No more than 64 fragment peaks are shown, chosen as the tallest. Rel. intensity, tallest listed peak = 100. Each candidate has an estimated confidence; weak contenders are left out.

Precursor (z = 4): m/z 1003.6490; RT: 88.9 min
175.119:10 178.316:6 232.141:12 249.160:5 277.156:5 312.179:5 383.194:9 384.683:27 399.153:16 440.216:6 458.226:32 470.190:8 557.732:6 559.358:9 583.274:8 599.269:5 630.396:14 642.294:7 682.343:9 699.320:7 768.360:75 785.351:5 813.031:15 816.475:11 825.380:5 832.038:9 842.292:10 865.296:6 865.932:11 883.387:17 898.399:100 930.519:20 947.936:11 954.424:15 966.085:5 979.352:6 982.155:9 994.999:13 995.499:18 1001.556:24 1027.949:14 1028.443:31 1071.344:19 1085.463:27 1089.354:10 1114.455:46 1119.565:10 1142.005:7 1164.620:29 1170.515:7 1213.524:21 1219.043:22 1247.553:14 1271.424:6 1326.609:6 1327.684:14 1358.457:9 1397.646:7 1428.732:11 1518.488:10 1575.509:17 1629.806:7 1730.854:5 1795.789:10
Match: GDGWHC(cam)EC(cam)SPGS(fo)C(cam)GPGLDC(cam)VPEGDALVC(cam)ADPC(cam)QAHR
Estimated confidence: 70%
Matched peaks:
175.119 10 y1
178.316 6 ?
232.141 12 ?
249.160 5 ?
277.156 5 ?
312.179 5 y2
383.194 9 internal-PGLD
384.683 27 y6 2+
399.153 16 internal-PEGD
440.216 6 ?
458.226 32 ?
470.190 8 internal-PEGDA
557.732 6 y9 2+
559.358 9 ?
583.274 8 internal-PEGDAL
599.269 5 y16 3+
630.396 14 ?
642.294 7 internal-PGLDC(cam)V
682.343 9 ?
699.320 7 y12 2+
768.360 75 y6
785.351 5 y14 2+
813.031 15 y22 3+
816.475 11 ?
825.380 5 ?
832.038 9 y23 3+
842.292 10 b7
865.296 6 b16 2+
865.932 11 ?
883.387 17 y7
898.399 100 y16 2+
930.519 20 ?
947.936 11 y17 2+
954.424 15 y8
966.085 5 ?
979.352 6 b18 2+
982.155 9 ?
994.999 13 ?
995.499 18 ?
1001.556 24 ?
1027.949 14 y18 2+
1028.443 31 y18 2+ M+1
1071.344 19 b9-H2O
1085.463 27 y19 2+
1089.354 10 b9
1114.455 46 y9
1119.565 10 ?
1142.005 7 y20 2+
1164.620 29 ?
1170.515 7 y21 2+
1213.524 21 y10
1219.043 22 y22 2+
1247.553 14 y23 2+
1271.424 6 ?
1326.609 6 y11
1327.684 14 ?
1358.457 9 b12
1397.646 7 y12
1428.732 11 ?
1518.488 10 b13
1575.509 17 b14
1629.806 7 ?
1730.854 5 ?
1795.789 10 y16

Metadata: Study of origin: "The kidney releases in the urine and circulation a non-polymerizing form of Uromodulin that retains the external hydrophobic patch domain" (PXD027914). Organism: Homo sapiens. Experimental condition: method: Orbitrap Fusion Lumos, trypsin digest, EThcD. Cleaved with trypsin. Fragmentation by HCD.